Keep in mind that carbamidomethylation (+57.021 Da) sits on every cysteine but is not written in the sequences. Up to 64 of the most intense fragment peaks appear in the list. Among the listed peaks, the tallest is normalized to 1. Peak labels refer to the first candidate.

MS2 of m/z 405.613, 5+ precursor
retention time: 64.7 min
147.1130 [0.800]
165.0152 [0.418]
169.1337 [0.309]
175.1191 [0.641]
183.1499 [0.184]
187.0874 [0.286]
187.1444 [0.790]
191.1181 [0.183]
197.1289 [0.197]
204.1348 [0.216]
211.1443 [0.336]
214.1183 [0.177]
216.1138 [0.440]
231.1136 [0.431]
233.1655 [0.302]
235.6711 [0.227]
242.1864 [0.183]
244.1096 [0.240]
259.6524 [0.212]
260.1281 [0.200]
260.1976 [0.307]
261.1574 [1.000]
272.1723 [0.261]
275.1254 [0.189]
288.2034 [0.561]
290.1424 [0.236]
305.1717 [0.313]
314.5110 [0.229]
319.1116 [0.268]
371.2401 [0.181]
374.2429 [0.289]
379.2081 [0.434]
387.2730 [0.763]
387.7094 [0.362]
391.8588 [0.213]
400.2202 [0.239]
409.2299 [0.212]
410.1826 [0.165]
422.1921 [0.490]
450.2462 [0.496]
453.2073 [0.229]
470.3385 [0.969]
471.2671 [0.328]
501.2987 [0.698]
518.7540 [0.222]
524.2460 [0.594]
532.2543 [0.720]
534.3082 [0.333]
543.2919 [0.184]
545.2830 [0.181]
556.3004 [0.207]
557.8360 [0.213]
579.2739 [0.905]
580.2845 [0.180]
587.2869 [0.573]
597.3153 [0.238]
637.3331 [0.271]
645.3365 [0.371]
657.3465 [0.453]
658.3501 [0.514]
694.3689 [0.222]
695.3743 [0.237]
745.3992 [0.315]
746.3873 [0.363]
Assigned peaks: 147.1130: y1, 374.2429: y4, 387.7094: y7²⁺, 518.7540: y9²⁺, 587.2869: y10²⁺, 391.8588: y10³⁺, 242.1864: b2, 379.2081: b9³⁺
Peptide: LKDYAFIHFDERDGAVK
ID confidence: 90%
PTMs: none | Chemical formula: C93H138N24O27 | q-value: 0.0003 | Protein: Heterogeneous nuclear ribonucleoprotein Q (SYNCRIP, O60506) | Location: 370-386 | Precursor neutral mass: 2023.029 Da

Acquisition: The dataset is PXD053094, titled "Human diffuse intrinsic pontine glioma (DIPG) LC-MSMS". The sample was taken from Homo sapiens. Recorded for this sample: material: anti-Flag immunoprecipitate from whole-cell lysate; extract: Flag affinity pull-down, SDS-PAGE gel bands. enzyme=trypsin. Fragmentation by HCD; spectra measured on Q Exactive HF.